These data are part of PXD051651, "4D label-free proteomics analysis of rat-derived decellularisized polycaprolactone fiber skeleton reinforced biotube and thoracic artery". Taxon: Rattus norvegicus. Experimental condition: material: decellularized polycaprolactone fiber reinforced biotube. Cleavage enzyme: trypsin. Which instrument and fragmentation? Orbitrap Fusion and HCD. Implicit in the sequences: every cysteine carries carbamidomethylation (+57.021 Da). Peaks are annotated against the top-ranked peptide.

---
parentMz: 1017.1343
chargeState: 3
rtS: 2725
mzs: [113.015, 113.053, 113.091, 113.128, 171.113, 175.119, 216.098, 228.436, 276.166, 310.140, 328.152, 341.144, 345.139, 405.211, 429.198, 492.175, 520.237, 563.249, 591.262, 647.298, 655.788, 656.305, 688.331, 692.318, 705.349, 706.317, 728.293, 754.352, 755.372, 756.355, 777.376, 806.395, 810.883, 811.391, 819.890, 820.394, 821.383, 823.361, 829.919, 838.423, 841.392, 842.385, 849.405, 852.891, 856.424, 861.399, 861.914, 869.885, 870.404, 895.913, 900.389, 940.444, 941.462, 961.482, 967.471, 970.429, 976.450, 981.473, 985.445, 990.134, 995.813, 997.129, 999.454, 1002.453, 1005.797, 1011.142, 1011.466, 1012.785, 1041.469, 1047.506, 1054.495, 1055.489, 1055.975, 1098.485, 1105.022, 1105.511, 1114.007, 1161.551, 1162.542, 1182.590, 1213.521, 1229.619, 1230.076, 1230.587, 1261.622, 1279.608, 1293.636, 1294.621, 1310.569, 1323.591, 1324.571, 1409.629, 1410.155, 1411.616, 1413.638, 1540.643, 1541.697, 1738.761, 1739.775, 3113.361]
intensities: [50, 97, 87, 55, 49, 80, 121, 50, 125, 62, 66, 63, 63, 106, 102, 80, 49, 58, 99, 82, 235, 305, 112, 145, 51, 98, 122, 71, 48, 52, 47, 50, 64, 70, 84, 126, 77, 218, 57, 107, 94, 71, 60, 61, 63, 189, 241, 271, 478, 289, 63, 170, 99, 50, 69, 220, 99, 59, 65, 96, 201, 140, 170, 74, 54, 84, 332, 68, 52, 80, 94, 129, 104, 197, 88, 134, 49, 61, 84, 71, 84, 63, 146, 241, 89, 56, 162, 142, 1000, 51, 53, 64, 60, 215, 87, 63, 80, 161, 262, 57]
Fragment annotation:
1310.57: y11
870.40: b15²⁺
1011.47: parent-NH3³⁺
869.89: y15²⁺
1739.78: y15 M+1
861.91: b15-NH3²⁺
1230.59: b21²⁺ M+1
655.79: y11²⁺
970.43: y8
823.36: y7
1411.62: y12
1098.49: y9
861.40: b15-H2O²⁺
940.44: b8
1293.64: b11-H2O
1738.76: y15
1230.08: b21²⁺
692.32: y6
1294.62: b11-NH3
1105.51: b19-NH3²⁺
1055.49: y18²⁺
820.39: b14²⁺ M+1
276.17: y2
728.29: b6
216.10: b2
405.21: y3
429.20: int. PTET
976.45: b17²⁺
591.26: y5
706.32: y12²⁺
841.39: b7
1054.50: b9
1105.02: y19²⁺
819.89: b14²⁺
1011.14: parent-H2O³⁺
1213.52: y10
175.12: y1
492.18: b4
1182.59: b10
811.39: b14-NH3²⁺
328.15: int. EPT
810.88: b14-H2O²⁺
345.14: b3
341.14: int. PDQ
1540.64: y13
310.14: int. EPT-H2O
1161.55: y20²⁺
1279.61: y22²⁺
520.24: y4
1114.01: b19²⁺
755.37: b13²⁺
Likeliest peptide: SQEM[Oxidation]VHLVNKEPTETPDQFMTADETR
Confidence: confident
Runners-up: nothing close
Molecular formula: C127H201N35O48S2; Theoretical neutral mass: 3048.3805 Da; Precursor error: +0.2 ppm; Cleavages seen: 22 of 25; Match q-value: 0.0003; Protein's organism: Rattus norvegicus; Neutral mass: 3048.381 Da; Stretches of unproven order: S1-Q2, V5-H6, P12-T13